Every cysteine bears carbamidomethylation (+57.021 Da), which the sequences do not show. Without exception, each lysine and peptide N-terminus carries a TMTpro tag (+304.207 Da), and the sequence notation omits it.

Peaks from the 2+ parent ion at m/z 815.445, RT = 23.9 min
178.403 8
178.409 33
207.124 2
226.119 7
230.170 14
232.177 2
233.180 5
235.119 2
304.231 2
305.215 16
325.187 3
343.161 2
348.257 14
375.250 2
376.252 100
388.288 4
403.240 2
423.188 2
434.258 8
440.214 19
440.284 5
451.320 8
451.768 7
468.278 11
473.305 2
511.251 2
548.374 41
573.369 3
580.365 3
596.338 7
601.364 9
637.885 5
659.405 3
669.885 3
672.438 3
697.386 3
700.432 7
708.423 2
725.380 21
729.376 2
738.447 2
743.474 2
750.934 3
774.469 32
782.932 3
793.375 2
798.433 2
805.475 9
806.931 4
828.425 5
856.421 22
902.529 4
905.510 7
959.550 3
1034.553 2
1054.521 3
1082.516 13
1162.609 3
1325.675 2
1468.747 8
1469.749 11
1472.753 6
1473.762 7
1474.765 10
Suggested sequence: YQEMPEPK
Conf.: 99%
Formula: C61[13C]14H118N12[15N]4O21S | Matched intensity: 37% | Cleavages seen: 6 of 7 | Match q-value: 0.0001 | Protein's organism: Homo sapiens | Precursor neutral mass: 1628.875 Da | Order not fixed by the main ion series: P5-E6
Matched peaks:
- y1, 451.320
- y2, 548.374
- y4, 774.469
- y5, 905.510
- y6, 1034.553
- y7, 1162.609
- b1, 468.278
- b2, 596.338
- b3, 725.380
- b4, 856.421
- b6, 1082.516
- y3-H2O, 659.405
- a1, 440.284
- a3, 697.386
- a4, 828.425
- a6, 1054.521
- prec-NH3 2+, 806.931
- intact tag, 305.215

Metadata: Sample: Homo sapiens. Digested with trypsin. MS instrument: Orbitrap Fusion Lumos | fragmentation: HCD.